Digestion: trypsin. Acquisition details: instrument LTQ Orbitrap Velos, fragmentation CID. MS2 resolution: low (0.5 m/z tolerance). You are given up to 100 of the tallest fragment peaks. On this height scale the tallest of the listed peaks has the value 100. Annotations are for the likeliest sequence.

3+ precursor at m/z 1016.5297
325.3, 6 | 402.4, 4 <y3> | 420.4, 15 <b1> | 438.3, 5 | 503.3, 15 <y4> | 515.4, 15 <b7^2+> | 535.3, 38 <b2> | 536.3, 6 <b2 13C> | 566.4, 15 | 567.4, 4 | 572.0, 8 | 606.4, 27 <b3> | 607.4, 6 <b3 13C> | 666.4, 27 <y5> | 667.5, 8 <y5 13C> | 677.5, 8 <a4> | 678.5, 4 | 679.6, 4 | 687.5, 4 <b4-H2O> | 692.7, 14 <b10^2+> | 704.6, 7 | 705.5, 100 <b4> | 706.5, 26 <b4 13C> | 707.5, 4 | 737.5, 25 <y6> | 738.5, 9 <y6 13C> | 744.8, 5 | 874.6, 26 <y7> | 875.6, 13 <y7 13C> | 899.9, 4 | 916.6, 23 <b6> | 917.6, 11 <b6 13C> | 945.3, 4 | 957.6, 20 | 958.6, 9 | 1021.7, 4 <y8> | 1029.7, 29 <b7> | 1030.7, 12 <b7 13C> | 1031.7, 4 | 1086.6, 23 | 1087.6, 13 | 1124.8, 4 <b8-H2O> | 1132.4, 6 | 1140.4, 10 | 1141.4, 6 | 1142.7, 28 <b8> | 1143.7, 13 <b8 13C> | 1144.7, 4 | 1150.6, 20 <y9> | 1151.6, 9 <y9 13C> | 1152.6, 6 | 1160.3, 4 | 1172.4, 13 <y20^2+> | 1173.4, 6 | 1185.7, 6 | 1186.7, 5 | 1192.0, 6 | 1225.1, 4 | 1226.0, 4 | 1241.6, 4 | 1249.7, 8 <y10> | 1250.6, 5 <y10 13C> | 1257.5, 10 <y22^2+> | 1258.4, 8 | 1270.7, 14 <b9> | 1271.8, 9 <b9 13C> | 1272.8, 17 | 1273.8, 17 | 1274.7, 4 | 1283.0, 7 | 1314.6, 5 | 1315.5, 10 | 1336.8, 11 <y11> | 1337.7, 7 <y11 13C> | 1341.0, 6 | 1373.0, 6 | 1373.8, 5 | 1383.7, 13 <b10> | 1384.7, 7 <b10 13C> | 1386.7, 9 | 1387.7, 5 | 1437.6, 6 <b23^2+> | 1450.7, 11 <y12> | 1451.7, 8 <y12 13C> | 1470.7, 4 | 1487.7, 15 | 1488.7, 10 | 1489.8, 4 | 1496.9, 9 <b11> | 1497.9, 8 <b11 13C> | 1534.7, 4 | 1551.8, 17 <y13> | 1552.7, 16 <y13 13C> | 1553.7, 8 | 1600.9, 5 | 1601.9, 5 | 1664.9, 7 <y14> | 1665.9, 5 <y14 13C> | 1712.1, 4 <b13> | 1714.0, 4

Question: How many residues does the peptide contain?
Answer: Residue count: 24.

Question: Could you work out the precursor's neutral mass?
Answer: Subtract 1.00728 from the m/z and multiply the result by 3: 3046.567 Da.

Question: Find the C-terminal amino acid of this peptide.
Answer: Arginine, R.

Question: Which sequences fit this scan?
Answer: [iTRAQ8plex]-DDAVPNLIQLITNSVEM[Oxidation]HAYTVQR
Conf.: firm

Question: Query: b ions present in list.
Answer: b1, b2, b3, b4, b6, b7, b8, b9, b10, b11, b13 and b23.

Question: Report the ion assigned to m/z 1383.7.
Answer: That peak, m/z 1383.7, is b10: the first 10 residues (DDAVPNLIQL), charge 1+.

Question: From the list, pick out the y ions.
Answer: y3, y4, y5, y6, y7, y8, y9, y10, y11, y12, y13, y14, y20 and y22.